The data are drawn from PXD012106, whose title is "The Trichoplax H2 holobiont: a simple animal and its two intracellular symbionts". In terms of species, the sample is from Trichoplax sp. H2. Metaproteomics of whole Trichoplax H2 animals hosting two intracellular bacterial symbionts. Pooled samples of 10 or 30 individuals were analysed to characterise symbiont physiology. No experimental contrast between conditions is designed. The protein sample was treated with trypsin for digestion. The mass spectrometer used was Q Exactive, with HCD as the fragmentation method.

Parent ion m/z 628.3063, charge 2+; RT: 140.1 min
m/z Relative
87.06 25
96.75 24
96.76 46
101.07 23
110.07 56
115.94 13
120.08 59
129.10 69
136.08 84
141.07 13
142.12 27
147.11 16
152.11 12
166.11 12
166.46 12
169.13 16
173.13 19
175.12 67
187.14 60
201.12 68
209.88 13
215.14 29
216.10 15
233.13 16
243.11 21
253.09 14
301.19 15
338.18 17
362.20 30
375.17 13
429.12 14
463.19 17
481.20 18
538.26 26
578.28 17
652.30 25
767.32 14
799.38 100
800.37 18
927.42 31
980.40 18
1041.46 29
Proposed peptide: LTNQFNFSER
Estimated probability: 0.99
Calculated monoisotopic mass: 1254.5993 Da | Error: -1.0 ppm | Backbone bonds with an ion: 6 of 9 | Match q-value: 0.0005 | Protein match: Uncharacterized protein (TRIADDRAFT_22484, B3RRL1) | Measured neutral mass: 1254.598 Da | Stretches of unproven order: L1-T2, F7-E9
Peaks accounted for: imm(N) 87.06 | imm(Q) 101.07 | imm(F) 120.08 | y1 175.12 | a2 187.14 | b2 215.14 | a3 301.19 | y4 538.26 | y5 652.30 | y6 799.38 | y7 927.42 | y8 1041.46